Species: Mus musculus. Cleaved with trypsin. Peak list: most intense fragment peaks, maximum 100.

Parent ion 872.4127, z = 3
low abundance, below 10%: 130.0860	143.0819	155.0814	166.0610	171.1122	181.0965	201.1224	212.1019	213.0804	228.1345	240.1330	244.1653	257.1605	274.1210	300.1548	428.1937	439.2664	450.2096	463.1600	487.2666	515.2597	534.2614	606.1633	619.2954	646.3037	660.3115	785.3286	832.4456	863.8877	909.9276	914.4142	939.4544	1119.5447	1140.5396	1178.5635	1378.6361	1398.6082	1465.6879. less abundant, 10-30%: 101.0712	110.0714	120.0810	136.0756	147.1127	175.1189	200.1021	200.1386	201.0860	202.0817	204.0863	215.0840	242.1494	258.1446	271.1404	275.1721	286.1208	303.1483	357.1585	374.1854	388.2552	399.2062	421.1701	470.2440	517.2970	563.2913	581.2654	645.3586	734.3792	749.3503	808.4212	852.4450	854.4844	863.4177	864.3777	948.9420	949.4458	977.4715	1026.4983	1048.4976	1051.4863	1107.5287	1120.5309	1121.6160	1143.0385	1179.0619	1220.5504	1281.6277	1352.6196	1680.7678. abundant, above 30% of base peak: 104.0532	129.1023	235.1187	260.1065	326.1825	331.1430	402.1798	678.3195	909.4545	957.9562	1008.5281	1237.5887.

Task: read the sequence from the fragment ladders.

Charge 3+ and m/z 872.4127 put the neutral mass of the precursor at 2614.216 Da.

From a start of water plus a proton (19.018), the y ions read from the C-terminal end:
y1 147.1127: +128.0949 = K
y2 275.1721: +128.0594 = Q
y3 388.2552: +113.0831 = L/I
y4 517.2970: +129.0418 = E
y5 645.3586: +128.0616 = Q
y6 808.4212: +163.0626 = Y
y7 939.4544: +131.0332 = M
y8 1026.4983: +87.0439 = S
y9 1140.5396: +114.0413 = N
y10 1237.5887: +97.0491 = P
y11 1352.6196: +115.0309 = D
y12 1465.6879: +113.0683 = L/I
y14 1680.7678: +215.0799 = a mass that would fit N + T, or Q + S
Gap between the last y ion and the whole peptide (MH+): 934.46 = a gap (residues unknown)

b series read N-terminus first; origin at a proton (1.007):
b ion 260.1065: +259.0992 = a mass that would fit C(+57.02) + V, or M + Q
b ion 331.1430: +71.0365 = A
b ion 402.1798: +71.0368 = A
b ion 515.2597: +113.0799 = L/I
b ion 1378.6361: +863.3764 = a gap (residues unknown)

Across the two ladders, b 515.2597 to the complement of y 1680.7678: 420.20 = a gap (residues unknown)

Together the steps give [259.0992 Da]AAL[420.20 Da][215.0799 Da]LDPNSMYQELQK, with each open stretch written as its mass. L is written for L/I.

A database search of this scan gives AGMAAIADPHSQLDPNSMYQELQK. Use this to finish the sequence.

AGM weighs 259.099, for the gap of 259.0992.
ADPH weighs 420.176, for the gap of 420.20.
SQ weighs 215.091, for the gap of 215.0799.
Whole peptide: calculated 2614.216 Da, measured 2614.216.

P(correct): 99%
Fragment matches:
* 957.9562 = y16^2+
* 104.0532 = immonium M
* 1237.5887 = y10
* 678.3195 = int. PHSQLD
* 260.1065 = b3
* 235.1187 = int. PH
* 402.1798 = b5
* 331.1430 = b4
* 129.1023 = y1-H2O
* 949.4458 = y16-NH3^2+
* 808.4212 = y6
* 136.0756 = immonium Y
* 147.1127 = y1
* 110.0714 = immonium H
* 374.1854 = a5
* 303.1483 = a4
* 1352.6196 = y11
* 275.1721 = y2
* 1026.4983 = y8
* 1143.0385 = y20^2+
* 388.2552 = y3
* 242.1494 = int. QL
* 1680.7678 = y14
* 1107.5287 = y19^2+
* 101.0712 = a2
* 1179.0619 = y21^2+ 13C
* 948.9420 = y16-H2O^2+
* 202.0817 = int. NS
* 517.2970 = y4
* 563.2913 = int. PHSQL
* 421.1701 = int. YQE
* 258.1446 = y2-NH3
* 645.3586 = y5
* 1220.5504 = y10-NH3
* 1378.6361 = b14
* 257.1605 = y2-H2O
* 619.2954 = y10^2+
* 212.1019 = int. PN
* 130.0860 = y1-NH3
* 1178.5635 = y21^2+
* 1140.5396 = y9
* 939.4544 = y7
* 1465.6879 = y12
* 487.2666 = a6
* 143.0819 = int. AA
* 515.2597 = b6
* 274.1210 = int. MAA
* 300.1548 = int. IAD
* 450.2096 = int. PHSQ